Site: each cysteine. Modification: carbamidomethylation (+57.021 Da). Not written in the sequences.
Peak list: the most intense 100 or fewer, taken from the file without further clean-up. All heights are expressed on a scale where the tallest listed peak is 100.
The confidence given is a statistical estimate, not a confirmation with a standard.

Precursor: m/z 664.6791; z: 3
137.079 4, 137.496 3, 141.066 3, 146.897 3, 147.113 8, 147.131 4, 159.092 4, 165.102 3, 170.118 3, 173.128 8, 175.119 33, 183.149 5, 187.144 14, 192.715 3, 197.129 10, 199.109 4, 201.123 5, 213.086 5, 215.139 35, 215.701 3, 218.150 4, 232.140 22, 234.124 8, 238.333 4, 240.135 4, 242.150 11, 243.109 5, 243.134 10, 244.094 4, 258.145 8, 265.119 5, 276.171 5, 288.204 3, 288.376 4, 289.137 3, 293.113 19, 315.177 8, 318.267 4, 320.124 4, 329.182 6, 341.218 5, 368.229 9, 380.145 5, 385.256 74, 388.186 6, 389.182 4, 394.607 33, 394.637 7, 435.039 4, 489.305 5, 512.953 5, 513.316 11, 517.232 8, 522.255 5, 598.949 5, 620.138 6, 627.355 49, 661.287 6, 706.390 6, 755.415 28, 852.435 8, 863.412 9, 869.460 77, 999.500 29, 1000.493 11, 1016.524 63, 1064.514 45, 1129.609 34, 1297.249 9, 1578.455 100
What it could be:
#1 EIYESGLALFNQNQPLR (confident)
PTMs: none | Mass error: +2.1 ppm | Explained intensity: 57% | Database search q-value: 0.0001 | Species: Schistosoma mansoni | Observed mass: 1991.015 Da
Identified fragments:
| m/z | ion |
|---|---|
| 175.12 | y1 |
| 288.20 | y2 |
| 385.26 | y3 |
| 513.32 | y4 |
| 627.36 | y5 |
| 755.42 | y6 |
| 869.46 | y7 |
| 1016.52 | y8 |
| 1129.61 | y9 |
| 243.13 | b2 |
| 863.41 | b8 |
| 368.23 | y3-NH3 |
| 852.44 | y7-NH3 |
| 999.50 | y8-NH3 |
| 388.19 | b3-H2O |
| 517.23 | b4-H2O |
| 661.29 | b6-H2O |
| 215.14 | a2 |
| 240.14 | int. SGL-H2O |
| 242.15 | int. GLA |
| 243.11 | int. NQ |
| 258.15 | int. SGL |
| 265.12 | int. YE-CO |
| 293.11 | int. YE |
| 329.18 | int. SGLA |
| 380.15 | int. YES |

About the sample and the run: The material is from Schistosoma mansoni. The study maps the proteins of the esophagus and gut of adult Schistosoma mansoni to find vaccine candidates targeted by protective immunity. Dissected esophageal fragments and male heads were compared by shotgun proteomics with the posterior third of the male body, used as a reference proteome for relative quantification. The sample: material: esophageal fragment; time: adult, 45 days after mouse infection. Proteins were digested with trypsin.